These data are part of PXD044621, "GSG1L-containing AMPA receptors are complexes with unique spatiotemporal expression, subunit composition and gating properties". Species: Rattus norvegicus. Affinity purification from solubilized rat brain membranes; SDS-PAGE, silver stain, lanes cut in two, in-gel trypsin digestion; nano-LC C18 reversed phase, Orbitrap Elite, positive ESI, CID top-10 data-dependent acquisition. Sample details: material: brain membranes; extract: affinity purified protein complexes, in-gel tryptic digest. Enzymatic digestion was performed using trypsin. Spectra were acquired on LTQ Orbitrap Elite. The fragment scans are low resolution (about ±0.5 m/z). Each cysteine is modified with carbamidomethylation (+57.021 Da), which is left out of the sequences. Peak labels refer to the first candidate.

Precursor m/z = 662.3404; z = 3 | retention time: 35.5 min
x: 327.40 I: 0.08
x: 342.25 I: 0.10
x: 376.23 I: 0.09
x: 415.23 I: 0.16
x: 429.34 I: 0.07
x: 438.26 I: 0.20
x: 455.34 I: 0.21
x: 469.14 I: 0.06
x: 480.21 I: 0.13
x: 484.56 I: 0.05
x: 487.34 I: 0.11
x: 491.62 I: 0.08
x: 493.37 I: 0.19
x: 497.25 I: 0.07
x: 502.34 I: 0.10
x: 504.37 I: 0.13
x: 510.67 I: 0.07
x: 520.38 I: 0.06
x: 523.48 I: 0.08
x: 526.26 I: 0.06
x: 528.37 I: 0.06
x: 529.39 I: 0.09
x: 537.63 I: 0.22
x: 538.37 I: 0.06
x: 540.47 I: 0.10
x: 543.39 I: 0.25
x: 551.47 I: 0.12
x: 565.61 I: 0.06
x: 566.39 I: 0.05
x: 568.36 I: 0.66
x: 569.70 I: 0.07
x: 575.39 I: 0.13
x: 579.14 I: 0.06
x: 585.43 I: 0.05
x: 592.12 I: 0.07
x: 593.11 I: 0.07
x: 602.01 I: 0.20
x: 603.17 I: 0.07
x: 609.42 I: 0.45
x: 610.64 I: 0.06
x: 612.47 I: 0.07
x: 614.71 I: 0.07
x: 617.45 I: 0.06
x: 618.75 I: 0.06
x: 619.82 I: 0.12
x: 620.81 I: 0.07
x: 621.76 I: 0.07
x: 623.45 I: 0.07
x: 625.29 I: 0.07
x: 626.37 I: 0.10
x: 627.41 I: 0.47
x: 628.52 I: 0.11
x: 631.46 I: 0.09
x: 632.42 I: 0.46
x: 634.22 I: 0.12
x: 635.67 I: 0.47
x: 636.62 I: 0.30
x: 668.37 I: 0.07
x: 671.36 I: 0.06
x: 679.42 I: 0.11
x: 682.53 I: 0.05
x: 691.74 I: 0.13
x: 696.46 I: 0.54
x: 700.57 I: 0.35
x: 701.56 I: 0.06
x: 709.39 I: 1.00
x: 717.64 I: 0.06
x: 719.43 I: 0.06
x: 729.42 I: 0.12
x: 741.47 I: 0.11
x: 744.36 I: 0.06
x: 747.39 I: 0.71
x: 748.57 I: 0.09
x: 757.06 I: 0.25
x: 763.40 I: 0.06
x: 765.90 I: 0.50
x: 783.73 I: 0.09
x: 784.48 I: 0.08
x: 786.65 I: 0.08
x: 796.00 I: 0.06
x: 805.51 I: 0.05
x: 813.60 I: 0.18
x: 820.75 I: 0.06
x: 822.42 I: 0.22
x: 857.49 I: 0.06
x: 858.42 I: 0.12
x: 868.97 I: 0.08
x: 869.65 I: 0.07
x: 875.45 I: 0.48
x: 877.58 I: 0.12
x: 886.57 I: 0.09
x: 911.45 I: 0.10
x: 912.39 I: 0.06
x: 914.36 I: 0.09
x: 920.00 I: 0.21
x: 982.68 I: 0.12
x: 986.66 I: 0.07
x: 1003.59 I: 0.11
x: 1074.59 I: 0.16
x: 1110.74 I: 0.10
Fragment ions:
ion	m/z
y3 +QTK	376.23
y4 +Q	504.37
y5 +A	575.39
y6 +G	632.42
y7 +S[Formyl]	747.39
y8 +Q	875.45
y9 +Q	1003.59
y9^2	502.34
y10 +A	1074.59
y11^2 +Q	602.01
y13^2 +QS	709.39
y14^2 +L	765.90
y15^2 +L	822.42
y16^2 +Q	886.57
b4	342.25
b5 +L	455.34
b6 +L	568.36
b7 +Q	696.46
b10 +SQA	982.68
b11 +Q	1110.74
b12^2 +Q	619.82
b15^2 +S[Formyl]GA	741.47
b16^2 +Q	805.51
b18^2 +QT	920.00
y4-NH3	487.34
y7-H2O	729.42
y8-H2O	857.49
y8-NH3	858.42
y13-H2O^2	700.57
b7-NH3	679.42
b5-NH3 or y8^2	438.26
y7 13C	748.57
Putative peptide: AAAQLLQSQAQQS[Formyl]GAQQTK, probable, 90%
Elemental formula: C81H137N27O31 | Theoretical neutral mass: 1983.9974 Da | Precursor error: +1.0 ppm | Share of listed intensity explained: 52% | Backbone bonds with an ion: 15 of 18 | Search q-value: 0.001 | Taxon: Rattus norvegicus | Measured neutral mass: 1983.999 Da | Order taken from the database: Q17-T18